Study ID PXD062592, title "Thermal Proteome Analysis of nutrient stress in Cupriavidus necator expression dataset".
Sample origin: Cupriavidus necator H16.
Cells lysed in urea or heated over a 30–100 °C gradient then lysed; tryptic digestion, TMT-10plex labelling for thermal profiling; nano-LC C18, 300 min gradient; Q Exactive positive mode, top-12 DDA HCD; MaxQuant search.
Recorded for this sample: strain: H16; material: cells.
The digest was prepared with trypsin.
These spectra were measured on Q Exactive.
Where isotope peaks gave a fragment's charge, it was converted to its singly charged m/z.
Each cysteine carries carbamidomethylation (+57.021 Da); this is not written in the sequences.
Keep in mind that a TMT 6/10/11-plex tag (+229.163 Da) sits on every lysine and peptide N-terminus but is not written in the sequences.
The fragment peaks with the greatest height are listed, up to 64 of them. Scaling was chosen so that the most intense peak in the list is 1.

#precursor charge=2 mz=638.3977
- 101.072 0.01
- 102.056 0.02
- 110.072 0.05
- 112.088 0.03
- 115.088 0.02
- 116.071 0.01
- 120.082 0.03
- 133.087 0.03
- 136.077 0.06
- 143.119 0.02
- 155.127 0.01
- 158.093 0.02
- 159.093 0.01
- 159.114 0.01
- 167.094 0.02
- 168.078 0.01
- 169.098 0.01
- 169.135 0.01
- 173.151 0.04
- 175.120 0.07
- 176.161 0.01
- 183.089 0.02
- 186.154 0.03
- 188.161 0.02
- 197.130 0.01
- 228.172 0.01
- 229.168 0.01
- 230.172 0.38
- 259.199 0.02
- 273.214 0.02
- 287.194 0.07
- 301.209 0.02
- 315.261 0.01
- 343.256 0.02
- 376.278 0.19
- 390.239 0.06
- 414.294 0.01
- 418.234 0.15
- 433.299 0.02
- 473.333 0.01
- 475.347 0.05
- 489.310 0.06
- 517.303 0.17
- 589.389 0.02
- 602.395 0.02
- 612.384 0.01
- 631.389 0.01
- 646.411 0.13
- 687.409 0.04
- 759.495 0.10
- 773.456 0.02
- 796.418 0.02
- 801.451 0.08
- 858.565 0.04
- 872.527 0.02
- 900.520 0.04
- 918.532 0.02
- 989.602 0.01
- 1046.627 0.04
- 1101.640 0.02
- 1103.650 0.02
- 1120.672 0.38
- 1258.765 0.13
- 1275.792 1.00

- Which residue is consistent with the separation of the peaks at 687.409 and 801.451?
  Gap: 114.042 | Match: asparagine (N) | Residue mass: 114.043

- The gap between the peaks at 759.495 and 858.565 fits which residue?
  The peaks are 99.070 apart, matching valine (V) with residue mass 99.068.

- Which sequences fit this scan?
  GMVIGNVK 99%

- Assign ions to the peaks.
  whole tag at 230.172, a1+ at 259.199, b1+ at 287.194, y1+ at 376.278, a2+ at 390.239, b2+ at 418.234, y2+ at 475.347, a3+ at 489.310, b3+ at 517.303, y3+ at 589.389, y4+ at 646.411, b5+ at 687.409, y5+ at 759.495, a6+ at 773.456, b6+ at 801.451, y6+ at 858.565, a7+ at 872.527, b7+ at 900.520, y7+ at 989.602, precursor+ at 1275.792

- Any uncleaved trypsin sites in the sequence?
  None present.